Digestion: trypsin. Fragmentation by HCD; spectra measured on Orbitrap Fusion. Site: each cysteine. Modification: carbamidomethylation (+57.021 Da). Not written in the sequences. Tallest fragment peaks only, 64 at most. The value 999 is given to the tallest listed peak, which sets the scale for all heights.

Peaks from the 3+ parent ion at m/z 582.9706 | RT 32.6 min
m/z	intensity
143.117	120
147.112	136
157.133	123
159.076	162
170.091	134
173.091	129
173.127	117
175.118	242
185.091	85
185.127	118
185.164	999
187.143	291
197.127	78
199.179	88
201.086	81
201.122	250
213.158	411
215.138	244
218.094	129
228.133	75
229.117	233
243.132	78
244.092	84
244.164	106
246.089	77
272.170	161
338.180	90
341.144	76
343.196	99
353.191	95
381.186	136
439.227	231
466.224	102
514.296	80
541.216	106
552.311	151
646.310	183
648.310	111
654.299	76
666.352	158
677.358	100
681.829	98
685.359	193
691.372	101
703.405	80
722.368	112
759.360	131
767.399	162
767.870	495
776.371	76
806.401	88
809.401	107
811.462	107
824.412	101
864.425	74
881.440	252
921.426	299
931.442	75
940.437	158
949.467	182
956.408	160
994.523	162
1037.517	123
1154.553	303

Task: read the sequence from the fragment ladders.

The precursor, m/z 582.9706 with charge state 3+, has neutral mass 1745.890 Da.

y series, C-terminal end first, starting from the mass of water plus a proton (19.018):
y1 175.118: +156.100 = R
y2 338.180: +163.062 = Y
y3 439.227: +101.047 = T
y4 552.311: +113.084 = L/I
y5 666.352: +114.041 = N
y6 767.399: +101.047 = T
y7 881.440: +114.041 = N
y8 994.523: +113.083 = L/I
y9 1154.553: +160.030 = C(+57.02)
Last y -> MH+ (whole peptide): 592.34 = a gap of unknown composition

So far the sequence reads (592.34 Da)CLNTNLTYR, with masses in place of the unread parts. L stands for leucine or isoleucine, which have the same mass.

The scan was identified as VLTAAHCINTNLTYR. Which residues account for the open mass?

The gap of 592.34 is VLTAAH, calculated 592.333.
Calculated mass 1745.888 Da; observed 1745.890 Da.

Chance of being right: 0.99
Labelled peaks:
internal TA	173.091
y1	175.118
a2	185.164
internal LT-CO	187.143
internal LT-H2O	197.127
b2	213.158
internal LT	215.138
internal IN	228.133
y2	338.180
internal TAAH	381.186
y3	439.227
y4	552.311
y10++	646.310
y5	666.352
y11++	681.829
y13-NH3++	759.360
y6	767.399
y13++	767.870
y14++	824.412
y7	881.440
y8	994.523
y9	1154.553